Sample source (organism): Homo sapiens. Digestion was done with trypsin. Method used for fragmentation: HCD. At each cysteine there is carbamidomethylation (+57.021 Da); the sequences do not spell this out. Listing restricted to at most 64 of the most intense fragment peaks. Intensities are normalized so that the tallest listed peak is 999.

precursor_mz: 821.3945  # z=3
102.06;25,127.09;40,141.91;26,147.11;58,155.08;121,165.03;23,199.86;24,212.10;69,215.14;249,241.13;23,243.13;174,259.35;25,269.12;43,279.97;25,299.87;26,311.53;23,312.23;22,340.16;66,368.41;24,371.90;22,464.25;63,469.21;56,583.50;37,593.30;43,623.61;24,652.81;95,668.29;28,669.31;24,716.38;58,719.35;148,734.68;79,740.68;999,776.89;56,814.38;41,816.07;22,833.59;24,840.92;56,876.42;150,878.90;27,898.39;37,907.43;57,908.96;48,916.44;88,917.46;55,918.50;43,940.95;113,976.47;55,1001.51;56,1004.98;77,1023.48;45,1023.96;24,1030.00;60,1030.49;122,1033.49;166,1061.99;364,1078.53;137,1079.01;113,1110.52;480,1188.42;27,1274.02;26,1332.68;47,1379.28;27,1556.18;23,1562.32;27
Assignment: LEPGGGAEAQAVRYM(+15.99)PPEEGPYK
Certainty: 99%
Close rivals: none in contention
Explained intensity: 70% | Bonds covered: 13 of 22 | Protein's organism: Homo sapiens | Order not shown by the fragments: L1-E2, A11-M15, P16-E18, G20-Y22
Ions assigned:
102.06;25 Imm-E,127.09;40 internal PG-CO,141.91;26 ?,147.11;58 y1,155.08;121 internal PG,165.03;23 ?,199.86;24 ?,212.10;69 internal PGG,215.14;249 a2,241.13;23 ?,243.13;174 b2,259.35;25 ?,269.12;43 internal PGGG,279.97;25 ?,299.87;26 ?,311.53;23 ?,312.23;22 ?,340.16;66 internal PGGGA,368.41;24 ?,371.90;22 ?,464.25;63 y4,469.21;56 internal PGGGAE,583.50;37 ?,593.30;43 y5,623.61;24 ?,652.81;95 ?,668.29;28 ?,669.31;24 ?,716.38;58 ?,719.35;148 ?,734.68;79 ?,740.68;999 y21(3+),776.89;56 y13(2+),814.38;41 ?,816.07;22 ?,833.59;24 ?,840.92;56 y14(2+),876.42;150 y15(2+),878.90;27 ?,898.39;37 ?,907.43;57 ?,908.96;48 ?,916.44;88 y8,917.46;55 ?,918.50;43 ?,940.95;113 y16(2+),976.47;55 y17(2+),1001.51;56 ?,1004.98;77 y18(2+),1023.48;45 ?,1023.96;24 ?,1030.00;60 y20-CH4SO(2+),1030.49;122 ?,1033.49;166 y19(2+),1061.99;364 y20(2+),1078.53;137 y21-CH4SO(2+),1079.01;113 ?,1110.52;480 y21(2+),1188.42;27 ?,1274.02;26 ?,1332.68;47 ?,1379.28;27 ?,1556.18;23 ?,1562.32;27 ?